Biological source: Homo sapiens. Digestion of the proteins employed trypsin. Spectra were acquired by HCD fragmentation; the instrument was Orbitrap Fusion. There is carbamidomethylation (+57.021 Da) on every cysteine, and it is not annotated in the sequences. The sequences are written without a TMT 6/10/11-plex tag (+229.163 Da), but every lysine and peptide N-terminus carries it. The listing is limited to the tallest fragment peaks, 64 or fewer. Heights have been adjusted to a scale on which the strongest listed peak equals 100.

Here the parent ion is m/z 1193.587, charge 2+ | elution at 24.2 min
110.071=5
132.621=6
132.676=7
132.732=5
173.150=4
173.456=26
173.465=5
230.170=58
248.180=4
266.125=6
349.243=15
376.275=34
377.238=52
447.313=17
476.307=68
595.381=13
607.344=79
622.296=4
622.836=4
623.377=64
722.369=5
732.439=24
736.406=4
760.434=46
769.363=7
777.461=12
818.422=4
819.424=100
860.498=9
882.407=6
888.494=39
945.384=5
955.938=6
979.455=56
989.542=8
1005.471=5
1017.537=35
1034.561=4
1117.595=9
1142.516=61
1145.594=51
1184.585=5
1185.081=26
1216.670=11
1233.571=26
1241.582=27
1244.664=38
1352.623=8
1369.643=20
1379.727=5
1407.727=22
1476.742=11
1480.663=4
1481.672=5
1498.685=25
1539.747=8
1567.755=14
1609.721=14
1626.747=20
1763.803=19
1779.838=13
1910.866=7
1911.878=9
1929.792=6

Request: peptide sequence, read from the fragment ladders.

For precursor m/z 1193.587 and charge 2+: neutral mass 2385.159 Da.

With water plus a proton (19.018) as the starting point, the y ladder from the C-terminus reads:
y1 376.275: +357.257 = K(+229.16)
y2 447.313: +71.038 = A
y3 607.344: +160.031 = C(+57.02)
y4 722.369: +115.025 = D
y5 819.424: +97.055 = P
y6 979.455: +160.031 = C(+57.02)
y7 1142.516: +163.061 = Y
y8 1241.582: +99.066 = V
y9 1369.643: +128.061 = Q
y10 1498.685: +129.042 = E
y11 1626.747: +128.062 = Q
y12 1763.803: +137.056 = H
y13 1910.866: +147.063 = F
MH+ exceeds the last y ion by 475.30, corresponding to a gap (could be F + V, after taking off the terminal +229.16, in either order)

b ladder as read from the N-terminus, with a proton (1.007) as the base:
b1 377.238: +376.231 = F with the terminal +229.16
b2 476.307: +99.069 = V
b3 623.377: +147.070 = F
b4 760.434: +137.057 = H
b5 888.494: +128.060 = Q
b6 1017.537: +129.043 = E
b7 1145.594: +128.057 = Q
b8 1244.664: +99.070 = V
b9 1407.727: +163.063 = Y
b10 1567.755: +160.028 = C(+57.02)
b12 1779.838: +212.083 = a gap (could be D + P, in either order)
Gap between the last b ion and the whole peptide (MH+, less water): 588.32 = an unread stretch

The spectrum matches FVFHQEQVYCPDCAK, whose calculated mass is 2385.165 Da.

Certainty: almost certain, 99%
Ions assigned:
110.071 → imm(H)
230.170 → tag ion
266.125 → int HQ
349.243 → a1+
376.275 → y1+
377.238 → b1+
447.313 → y2+
476.307 → b2+
595.381 → a3+
607.344 → y3+
622.836 → b8++
623.377 → b3+
722.369 → y4+
732.439 → a4+
760.434 → b4+
819.424 → y5+
860.498 → a5+
882.407 → y12++
888.494 → b5+
955.938 → y13++
979.455 → y6+
989.542 → a6+
1005.471 → y14++
1017.537 → b6+
1117.595 → a7+
1142.516 → y7+
1145.594 → b7+
1184.585 → p-H2O++
1185.081 → p-NH3++
1216.670 → a8+
1241.582 → y8+
1244.664 → b8+
1352.623 → y9-NH3+
1369.643 → y9+
1379.727 → a9+
1407.727 → b9+
1480.663 → y10-H2O+
1481.672 → y10-NH3+
1498.685 → y10+
1567.755 → b10+
1609.721 → y11-NH3+
1626.747 → y11+
1763.803 → y12+
1779.838 → b12+
1910.866 → y13+
1911.878 → y13+ 13C